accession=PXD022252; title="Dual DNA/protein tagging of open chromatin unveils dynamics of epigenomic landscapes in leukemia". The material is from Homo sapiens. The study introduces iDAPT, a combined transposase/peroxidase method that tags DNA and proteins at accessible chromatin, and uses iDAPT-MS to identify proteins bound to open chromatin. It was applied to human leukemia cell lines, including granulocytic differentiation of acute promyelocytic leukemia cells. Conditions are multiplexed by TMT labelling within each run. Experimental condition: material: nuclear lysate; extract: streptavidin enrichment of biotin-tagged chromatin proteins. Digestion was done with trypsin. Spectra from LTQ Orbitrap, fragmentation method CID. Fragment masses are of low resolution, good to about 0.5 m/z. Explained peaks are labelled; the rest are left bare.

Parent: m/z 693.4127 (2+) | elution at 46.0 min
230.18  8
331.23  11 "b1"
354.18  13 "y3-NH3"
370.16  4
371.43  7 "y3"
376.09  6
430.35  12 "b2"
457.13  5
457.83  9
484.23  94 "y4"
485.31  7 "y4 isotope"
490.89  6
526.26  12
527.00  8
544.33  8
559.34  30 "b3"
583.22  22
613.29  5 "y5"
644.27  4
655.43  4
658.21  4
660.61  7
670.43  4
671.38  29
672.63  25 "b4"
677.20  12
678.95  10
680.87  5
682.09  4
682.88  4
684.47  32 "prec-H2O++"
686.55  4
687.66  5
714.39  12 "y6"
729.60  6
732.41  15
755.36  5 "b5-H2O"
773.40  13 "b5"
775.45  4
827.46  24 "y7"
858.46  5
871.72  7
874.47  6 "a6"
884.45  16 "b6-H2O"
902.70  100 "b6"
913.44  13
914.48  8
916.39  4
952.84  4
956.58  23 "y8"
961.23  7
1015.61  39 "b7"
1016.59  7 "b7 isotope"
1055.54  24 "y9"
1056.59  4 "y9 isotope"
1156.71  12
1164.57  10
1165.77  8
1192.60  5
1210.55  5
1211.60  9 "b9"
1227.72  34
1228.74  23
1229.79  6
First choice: [TMT6plex]-TVEITELPVR (prob. 99%)
PTMs: a TMT 6/10/11-plex tag on the N-terminus
Calculated mass: 1384.8129 Da
Explained intensity: 59%
Taxon: Homo sapiens
Termini: one end was not made by the enzyme
Order not shown by the fragments: P8-V9